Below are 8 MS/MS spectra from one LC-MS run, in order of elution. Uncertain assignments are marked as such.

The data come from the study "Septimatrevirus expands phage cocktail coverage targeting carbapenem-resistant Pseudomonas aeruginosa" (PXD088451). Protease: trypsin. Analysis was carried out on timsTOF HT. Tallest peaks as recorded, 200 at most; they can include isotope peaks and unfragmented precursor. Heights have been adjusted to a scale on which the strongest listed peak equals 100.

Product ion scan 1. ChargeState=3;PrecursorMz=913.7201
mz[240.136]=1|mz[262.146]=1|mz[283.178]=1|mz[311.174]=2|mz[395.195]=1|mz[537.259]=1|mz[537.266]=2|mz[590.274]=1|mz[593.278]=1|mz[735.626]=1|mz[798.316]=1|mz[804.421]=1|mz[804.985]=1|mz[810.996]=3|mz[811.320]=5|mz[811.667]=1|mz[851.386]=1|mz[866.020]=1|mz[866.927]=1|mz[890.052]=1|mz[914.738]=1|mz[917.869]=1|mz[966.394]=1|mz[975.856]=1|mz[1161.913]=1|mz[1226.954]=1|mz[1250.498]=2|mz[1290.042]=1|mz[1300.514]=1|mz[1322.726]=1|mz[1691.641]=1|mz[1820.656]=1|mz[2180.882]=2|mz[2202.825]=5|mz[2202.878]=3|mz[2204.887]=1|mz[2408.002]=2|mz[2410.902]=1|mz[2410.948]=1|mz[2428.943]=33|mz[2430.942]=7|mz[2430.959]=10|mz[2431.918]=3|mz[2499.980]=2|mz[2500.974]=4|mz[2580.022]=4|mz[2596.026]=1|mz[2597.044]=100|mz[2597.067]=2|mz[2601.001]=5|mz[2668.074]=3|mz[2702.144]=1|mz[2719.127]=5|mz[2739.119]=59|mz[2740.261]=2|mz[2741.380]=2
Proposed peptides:
1. AAPAPEPVADVC[+57.0215]SDSDNDGVC[+57.0215]DNVDK with a sodium ion in place of a proton (+21.982 Da); the site is not settled | tentative, 40%
Measured neutral mass: 2738.138 Da
Annotation: 240.136 [b3], 283.178 [a4], 311.174 [b4], 395.195 [internal PAPE], 537.266 [b6], 590.274 [y5], 804.421 [b9], 1250.498 [y11], 1820.656 [y16], 2202.878 [y20], 2410.948 [y22-18], 2428.943 [y22], 2499.980 [y23], 2500.974 [y23 iso1], 2580.022 [y24-17], 2597.044 [y24], 2668.074 [y25], 2739.119 [prec]

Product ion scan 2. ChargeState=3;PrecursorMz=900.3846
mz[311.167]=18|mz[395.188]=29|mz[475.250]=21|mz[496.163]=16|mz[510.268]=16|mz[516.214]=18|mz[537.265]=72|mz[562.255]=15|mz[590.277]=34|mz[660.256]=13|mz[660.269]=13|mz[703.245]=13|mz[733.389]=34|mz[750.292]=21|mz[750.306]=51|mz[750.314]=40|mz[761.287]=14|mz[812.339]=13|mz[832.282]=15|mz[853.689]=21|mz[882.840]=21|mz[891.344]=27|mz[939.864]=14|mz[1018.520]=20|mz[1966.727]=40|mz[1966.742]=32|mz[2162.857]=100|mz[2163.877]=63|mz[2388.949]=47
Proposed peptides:
1. AAPAPEPVADVC[+57.0215]SDSD[-18.0106]NDGVC[+57.0215]DNVDK | speculative, 10%
2. AAPAPEPVADVC[+57.0215]SDSDND[-18.0106]GVC[+57.0215]DNVDK | speculative, 10%
3. AAPAPEPVADVC[+57.0215]SDS[-18.0106]DNDGVC[+57.0215]DNVDK | speculative, 5%
4. AAPAPEPVADVC[+57.0215]SD[-18.0106]SDNDGVC[+57.0215]DNVDK | speculative, 5%
Positional isomers that this scan does not fully resolve.
Measured neutral mass: 2698.132 Da
Annotation for the first candidate: 311.167 [b4], 395.188 [internal PAPE], 475.250 [y4], 537.265 [b6], 590.277 [y5], 660.256 [y12^2+], 733.389 [b8], 750.306 [y6], 761.287 [y14^2+], 1018.520 [b11], 1966.742 [y18], 2162.857 [y20], 2163.877 [y20 iso1], 2388.949 [y22]

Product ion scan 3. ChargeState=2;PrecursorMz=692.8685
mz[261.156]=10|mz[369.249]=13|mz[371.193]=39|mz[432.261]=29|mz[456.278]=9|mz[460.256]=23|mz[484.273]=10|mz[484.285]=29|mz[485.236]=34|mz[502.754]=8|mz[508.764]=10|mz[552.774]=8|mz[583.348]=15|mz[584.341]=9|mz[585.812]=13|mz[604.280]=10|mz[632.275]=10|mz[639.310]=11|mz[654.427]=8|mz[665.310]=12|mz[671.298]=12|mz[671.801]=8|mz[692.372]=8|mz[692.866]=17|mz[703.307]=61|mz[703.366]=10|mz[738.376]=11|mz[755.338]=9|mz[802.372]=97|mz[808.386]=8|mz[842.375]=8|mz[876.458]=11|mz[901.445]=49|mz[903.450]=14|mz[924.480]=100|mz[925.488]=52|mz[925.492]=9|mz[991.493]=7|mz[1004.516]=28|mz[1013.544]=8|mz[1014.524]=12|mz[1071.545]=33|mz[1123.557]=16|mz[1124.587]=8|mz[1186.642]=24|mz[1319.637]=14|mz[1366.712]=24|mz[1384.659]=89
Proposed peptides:
1. DVVGLVVAM[+15.9949]PD[-18.0106]GSK | tentative, 50%
2. DVVGLVVAM[+15.9949]PDGS[-18.0106]K | tentative, 40%
Positional isomers that this scan does not fully resolve.
Measured neutral mass: 1383.722 Da
Annotation for the first candidate: 369.249 [internal VVGL], 371.193 [b4], 456.278 [a5], 484.273 [b5], 485.236 [y5], 583.348 [b6], 585.812 [y12^2+], 632.275 [y6], 639.310 [y7-64], 703.307 [y7], 738.376 [y8-64], 802.372 [y8], 901.445 [y9], 1014.524 [y10], 1071.545 [y11]

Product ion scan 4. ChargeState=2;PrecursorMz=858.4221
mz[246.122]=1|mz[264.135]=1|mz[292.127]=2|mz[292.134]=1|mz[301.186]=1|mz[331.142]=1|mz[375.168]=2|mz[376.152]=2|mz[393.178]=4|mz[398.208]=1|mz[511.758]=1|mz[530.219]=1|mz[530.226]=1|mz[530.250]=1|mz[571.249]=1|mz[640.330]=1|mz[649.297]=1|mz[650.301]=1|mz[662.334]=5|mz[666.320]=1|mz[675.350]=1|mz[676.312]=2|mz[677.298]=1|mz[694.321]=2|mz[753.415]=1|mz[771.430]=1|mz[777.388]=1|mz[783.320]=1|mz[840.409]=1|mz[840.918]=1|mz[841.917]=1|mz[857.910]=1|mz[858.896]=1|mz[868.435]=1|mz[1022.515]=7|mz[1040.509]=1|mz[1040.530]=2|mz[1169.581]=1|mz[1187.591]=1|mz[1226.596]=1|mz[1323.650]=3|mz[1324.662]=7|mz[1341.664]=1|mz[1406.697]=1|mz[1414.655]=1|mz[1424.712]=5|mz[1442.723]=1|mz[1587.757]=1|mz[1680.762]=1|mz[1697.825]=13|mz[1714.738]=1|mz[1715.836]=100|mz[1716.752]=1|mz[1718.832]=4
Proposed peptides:
1. QYTPGFPGDLIED[-18.0106]GPK | speculative, 15%
2. QYTPGFPGD[-18.0106]LIEDGPK | speculative, 15%
3. QYTPGFPGDLIE[-18.0106]DGPK | speculative, 10%
Positional isomers that this scan does not fully resolve.
Measured neutral mass: 1714.830 Da
Annotation for the first candidate: 264.135 [a2], 292.127 [b2], 301.186 [y3], 375.168 [b3-18], 376.152 [b3-17], 393.178 [b3], 398.208 [y4], 511.758 [y10^2+], 530.226 [b5-17], 571.249 [internal PGFPGD], 640.330 [y6], 662.334 [y13^2+], 676.312 [b6-18], 677.298 [b6-17], 694.321 [b6], 753.415 [y7], 868.435 [y8], 1022.515 [y10], 1169.581 [y11], 1226.596 [y12], 1323.650 [y13], 1406.697 [y14-18], 1424.712 [y14], 1587.757 [y15], 1715.836 [prec]

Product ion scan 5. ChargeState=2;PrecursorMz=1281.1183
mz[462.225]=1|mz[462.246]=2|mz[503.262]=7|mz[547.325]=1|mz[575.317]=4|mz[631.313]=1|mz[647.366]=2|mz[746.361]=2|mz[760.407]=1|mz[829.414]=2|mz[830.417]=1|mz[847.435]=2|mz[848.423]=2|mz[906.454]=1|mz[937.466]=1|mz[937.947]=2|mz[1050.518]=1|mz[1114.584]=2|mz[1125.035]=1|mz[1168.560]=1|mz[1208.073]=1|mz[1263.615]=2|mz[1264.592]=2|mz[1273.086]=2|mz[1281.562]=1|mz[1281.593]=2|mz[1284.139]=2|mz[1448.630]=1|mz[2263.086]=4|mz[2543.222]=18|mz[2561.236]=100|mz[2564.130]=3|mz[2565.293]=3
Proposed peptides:
1. NLAYIANSGPLWQNTTADQP[+15.9949]GWK | speculative, 30%
2. NLAYIANSGPLWQNTTADQPGW[+15.9949]K | speculative, 10%
Positional isomers that this scan does not fully resolve.
Measured neutral mass: 2560.222 Da
Annotation for the first candidate: 503.262 [y4], 547.325 [a5], 575.317 [b5], 631.313 [y5], 746.361 [y6], 760.407 [b7], 829.414 [y14^2+], 847.435 [b8], 1050.518 [y19^2+], 1114.584 [b11], 2263.086 [y20]

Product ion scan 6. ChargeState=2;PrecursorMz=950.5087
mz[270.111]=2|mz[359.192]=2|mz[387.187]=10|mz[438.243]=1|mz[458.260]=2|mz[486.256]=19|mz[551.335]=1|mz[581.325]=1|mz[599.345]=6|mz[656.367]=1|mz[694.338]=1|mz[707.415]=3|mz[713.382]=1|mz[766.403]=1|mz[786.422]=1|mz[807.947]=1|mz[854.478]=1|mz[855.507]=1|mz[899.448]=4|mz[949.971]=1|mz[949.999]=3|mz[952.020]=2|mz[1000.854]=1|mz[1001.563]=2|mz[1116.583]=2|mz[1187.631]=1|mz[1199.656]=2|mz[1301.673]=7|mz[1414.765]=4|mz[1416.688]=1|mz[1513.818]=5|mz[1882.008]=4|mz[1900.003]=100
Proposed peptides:
1. ASEVVIGGAN[+0.9840]FFGVLGHPK | firm, 99%
Error: +7.3 ppm
Explained intensity: 90%
Bond coverage: 11 of 18
Measured neutral mass: 1899.003 Da
Annotation: 270.111 [b3-18], 359.192 [a4], 387.187 [b4], 438.243 [y4], 458.260 [a5], 486.256 [b5], 551.335 [y5], 581.325 [b6-18], 599.345 [b6], 656.367 [b7], 707.415 [y7], 713.382 [b8], 766.403 [b9-18], 854.478 [y8], 899.448 [b10], 1001.563 [y9], 1116.583 [y10], 1187.631 [y11], 1301.673 [y13], 1414.765 [y14], 1513.818 [y15], 1900.003 [prec]

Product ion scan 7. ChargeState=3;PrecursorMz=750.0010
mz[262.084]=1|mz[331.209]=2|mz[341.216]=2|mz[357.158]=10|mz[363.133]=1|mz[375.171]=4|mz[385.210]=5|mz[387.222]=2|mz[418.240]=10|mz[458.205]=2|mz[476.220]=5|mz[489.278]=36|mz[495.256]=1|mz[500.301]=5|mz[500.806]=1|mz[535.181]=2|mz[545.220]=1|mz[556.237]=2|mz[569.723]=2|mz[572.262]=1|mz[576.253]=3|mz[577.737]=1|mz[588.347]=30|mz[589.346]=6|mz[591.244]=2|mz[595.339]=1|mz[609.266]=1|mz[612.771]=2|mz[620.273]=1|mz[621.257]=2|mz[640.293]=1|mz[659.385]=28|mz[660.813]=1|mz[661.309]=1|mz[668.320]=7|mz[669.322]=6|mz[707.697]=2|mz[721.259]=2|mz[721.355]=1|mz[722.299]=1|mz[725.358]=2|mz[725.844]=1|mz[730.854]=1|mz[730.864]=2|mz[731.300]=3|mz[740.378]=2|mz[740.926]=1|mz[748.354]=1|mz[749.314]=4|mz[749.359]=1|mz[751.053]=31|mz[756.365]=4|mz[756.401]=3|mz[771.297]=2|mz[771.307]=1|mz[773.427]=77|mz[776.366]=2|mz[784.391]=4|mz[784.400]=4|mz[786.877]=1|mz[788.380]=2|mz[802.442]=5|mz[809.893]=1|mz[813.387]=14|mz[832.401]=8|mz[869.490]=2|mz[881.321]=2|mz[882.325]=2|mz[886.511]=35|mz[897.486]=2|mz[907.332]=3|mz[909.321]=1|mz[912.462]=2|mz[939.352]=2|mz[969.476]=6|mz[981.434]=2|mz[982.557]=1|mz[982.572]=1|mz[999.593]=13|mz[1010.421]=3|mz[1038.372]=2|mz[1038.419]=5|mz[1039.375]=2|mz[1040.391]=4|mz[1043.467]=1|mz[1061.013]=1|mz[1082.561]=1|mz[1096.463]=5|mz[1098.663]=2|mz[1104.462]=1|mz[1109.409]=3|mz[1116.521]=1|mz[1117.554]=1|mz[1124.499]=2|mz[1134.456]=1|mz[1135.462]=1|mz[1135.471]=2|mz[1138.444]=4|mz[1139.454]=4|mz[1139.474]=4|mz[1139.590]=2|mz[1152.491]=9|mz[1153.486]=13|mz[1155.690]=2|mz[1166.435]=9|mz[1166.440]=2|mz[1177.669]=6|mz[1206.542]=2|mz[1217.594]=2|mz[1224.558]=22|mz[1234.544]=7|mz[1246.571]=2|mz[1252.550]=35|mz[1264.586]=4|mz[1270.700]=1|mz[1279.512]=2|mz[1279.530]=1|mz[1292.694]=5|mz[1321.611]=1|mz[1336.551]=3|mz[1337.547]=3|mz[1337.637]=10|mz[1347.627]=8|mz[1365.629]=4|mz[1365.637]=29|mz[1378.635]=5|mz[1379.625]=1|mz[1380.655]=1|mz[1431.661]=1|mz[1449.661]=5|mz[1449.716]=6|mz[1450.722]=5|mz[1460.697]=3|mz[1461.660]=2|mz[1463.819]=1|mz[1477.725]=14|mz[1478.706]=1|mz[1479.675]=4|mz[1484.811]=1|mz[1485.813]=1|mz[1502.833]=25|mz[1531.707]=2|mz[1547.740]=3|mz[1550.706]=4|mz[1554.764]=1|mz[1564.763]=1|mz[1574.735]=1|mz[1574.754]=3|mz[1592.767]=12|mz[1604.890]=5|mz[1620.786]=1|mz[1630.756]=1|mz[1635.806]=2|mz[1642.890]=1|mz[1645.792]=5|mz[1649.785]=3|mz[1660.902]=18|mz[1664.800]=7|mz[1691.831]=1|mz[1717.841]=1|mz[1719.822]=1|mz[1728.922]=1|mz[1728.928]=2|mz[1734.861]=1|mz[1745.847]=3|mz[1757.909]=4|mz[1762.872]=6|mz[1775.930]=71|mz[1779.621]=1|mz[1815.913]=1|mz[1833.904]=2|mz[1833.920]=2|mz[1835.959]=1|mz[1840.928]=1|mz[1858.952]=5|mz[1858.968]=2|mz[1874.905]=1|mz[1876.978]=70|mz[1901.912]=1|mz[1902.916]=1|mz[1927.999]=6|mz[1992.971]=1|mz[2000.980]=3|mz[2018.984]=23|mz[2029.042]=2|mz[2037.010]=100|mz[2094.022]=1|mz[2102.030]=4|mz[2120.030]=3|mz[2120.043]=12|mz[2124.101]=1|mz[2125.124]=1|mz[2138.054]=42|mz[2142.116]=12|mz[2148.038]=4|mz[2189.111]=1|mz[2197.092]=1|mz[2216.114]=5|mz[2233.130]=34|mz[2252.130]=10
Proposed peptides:
1. DN[-17.0265]GHQGEWMAGLGVGFNFGGSK | speculative, 25%
2. DNGHQ[-17.0265]GEWMAGLGVGFNFGGSK | speculative, 10%
Positional isomers that this scan does not fully resolve.
Measured neutral mass: 2246.981 Da
Annotation for the first candidate: 495.256 [y5], 721.259 [b7], 756.365 [y7], 813.387 [y8], 907.332 [b8], 912.462 [y9], 969.476 [y10], 1038.372 [b9], 1039.375 [b9 iso1], 1082.561 [y11], 1109.409 [b10], 1124.499 [prec^2+], 1139.590 [y12], 1166.435 [b11], 1279.512 [b12], 1336.551 [b13], 1337.547 [b13 iso1]

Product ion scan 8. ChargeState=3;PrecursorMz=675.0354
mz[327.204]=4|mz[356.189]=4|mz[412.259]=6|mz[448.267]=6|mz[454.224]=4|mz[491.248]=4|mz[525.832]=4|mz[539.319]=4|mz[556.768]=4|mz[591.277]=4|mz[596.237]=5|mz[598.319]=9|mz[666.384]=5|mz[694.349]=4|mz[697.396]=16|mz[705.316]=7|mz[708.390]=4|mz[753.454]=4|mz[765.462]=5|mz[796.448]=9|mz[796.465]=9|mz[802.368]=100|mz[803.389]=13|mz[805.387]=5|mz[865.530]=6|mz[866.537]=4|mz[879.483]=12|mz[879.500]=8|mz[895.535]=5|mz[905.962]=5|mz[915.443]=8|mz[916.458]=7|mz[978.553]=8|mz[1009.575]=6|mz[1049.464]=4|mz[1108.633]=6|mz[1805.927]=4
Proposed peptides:
1. [+57.0215]-ANILEVVVNVIPNTEGER | fair, 65%
2. ANILE[+57.0215]VVVNVIPNTEGER | speculative, 5%
Positional isomers that this scan does not fully resolve.
Measured neutral mass: 2022.084 Da
Annotation for the first candidate: 327.204 [internal NVI], 356.189 [b3], 591.277 [y5], 598.319 [b5], 697.396 [b6], 705.316 [y6], 796.448 [b7], 802.368 [y7], 895.535 [b8], 915.443 [y8], 1009.575 [b9], 1108.633 [b10]